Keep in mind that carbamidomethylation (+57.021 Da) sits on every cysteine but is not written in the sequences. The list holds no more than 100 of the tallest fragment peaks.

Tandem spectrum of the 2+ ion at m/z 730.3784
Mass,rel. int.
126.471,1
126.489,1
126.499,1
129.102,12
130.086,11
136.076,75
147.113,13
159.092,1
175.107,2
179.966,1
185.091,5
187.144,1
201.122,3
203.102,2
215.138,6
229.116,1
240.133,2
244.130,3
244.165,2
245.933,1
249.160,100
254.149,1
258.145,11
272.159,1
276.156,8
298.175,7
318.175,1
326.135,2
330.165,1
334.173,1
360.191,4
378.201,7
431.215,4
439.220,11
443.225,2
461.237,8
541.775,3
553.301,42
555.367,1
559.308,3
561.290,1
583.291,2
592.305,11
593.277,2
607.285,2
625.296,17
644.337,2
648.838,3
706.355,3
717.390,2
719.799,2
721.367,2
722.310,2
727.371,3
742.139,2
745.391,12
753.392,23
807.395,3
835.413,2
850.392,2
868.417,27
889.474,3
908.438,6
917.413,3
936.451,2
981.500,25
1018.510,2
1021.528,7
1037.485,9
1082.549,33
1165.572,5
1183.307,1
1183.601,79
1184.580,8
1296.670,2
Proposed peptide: YLTTLDKWYEK (very high)
Elemental formula: C70H102N14O20
Mass error: +1.9 ppm
Matched intensity: 80%
From protein: V-type proton ATPase catalytic subunit A (SMACR_07533, A0A8S8ZUJ3)
Protein's organism: Sordaria macrospora
Measured neutral mass: 1458.742 Da
Peaks accounted for: y1-H2O at 129.102; y1-NH3 at 130.086; immonium Y at 136.076; y1 at 147.113; immonium W at 159.092; internal-TT-CO at 175.107; internal-TT-H2O at 185.091; internal-LT-CO at 187.144; internal-LD-CO at 201.122; internal-TT at 203.102; internal-LT at 215.138; internal-LD at 229.116; internal-DK at 244.130; a2 at 249.160; y2-H2O at 258.145; y2 at 276.156; internal-TLD at 330.165; b3-H2O at 360.191; b3 at 378.201; internal-TTLD at 431.215; y3 at 439.220; b4-H2O at 461.237; y8++ at 541.775; y9-H2O++ at 583.291; y9++ at 592.305; y4-H2O at 607.285; y4 at 625.296; y10++ at 648.838; precursor-H2O++ at 721.367; y5 at 753.392; y6 at 868.417; y7 at 981.500; b8 at 1021.528; y8 at 1082.549; y9-H2O at 1165.572; y9 at 1183.601; b9 at 1184.580; y10 at 1296.670

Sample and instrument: Organism(s): Sordaria macrospora. Conditions of this sample: strain: R19027 (wild type); genotype: wild type; genome: PRJNA391581; material: mycelium; time: 7 days; medium: BMM liquid medium; method: trypsin digestion, pH 8. Protease: trypsin.